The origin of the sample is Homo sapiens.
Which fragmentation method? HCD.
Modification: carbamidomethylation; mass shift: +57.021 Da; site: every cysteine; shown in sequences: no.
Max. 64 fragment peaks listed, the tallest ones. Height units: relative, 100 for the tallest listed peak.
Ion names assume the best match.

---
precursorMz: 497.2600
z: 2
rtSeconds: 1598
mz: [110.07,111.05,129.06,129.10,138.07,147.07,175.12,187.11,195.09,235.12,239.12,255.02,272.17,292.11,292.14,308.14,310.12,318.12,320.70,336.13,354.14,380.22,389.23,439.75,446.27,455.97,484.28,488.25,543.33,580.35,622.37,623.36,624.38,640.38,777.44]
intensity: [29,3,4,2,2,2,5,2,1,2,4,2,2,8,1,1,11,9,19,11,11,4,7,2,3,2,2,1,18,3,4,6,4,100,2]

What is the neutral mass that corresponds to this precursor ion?
992.505 Da; that is (m/z − 1.00728) times 2.

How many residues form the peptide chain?
Length: 9 residues.

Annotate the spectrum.
H immonium 110.07, y1 175.12, internal-HP 235.12, internal-TH 239.12, y5^2+ 272.17, y6^2+ 320.70, b3-H2O 336.13, b3 354.14, y7-H2O^2+ 380.22, y7^2+ 389.23, y8^2+ 439.75, y4 446.27, precursor-H2O^2+ 488.25, y5 543.33, y6-H2O 622.37, y6-NH3 623.36, y6 640.38, y7 777.44

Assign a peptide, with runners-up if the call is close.
1. DTHPPASLR [0.99]

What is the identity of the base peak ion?
At m/z 640.38 the ion is y6, which denotes the last 6 residues (PPASLR), charge 1+.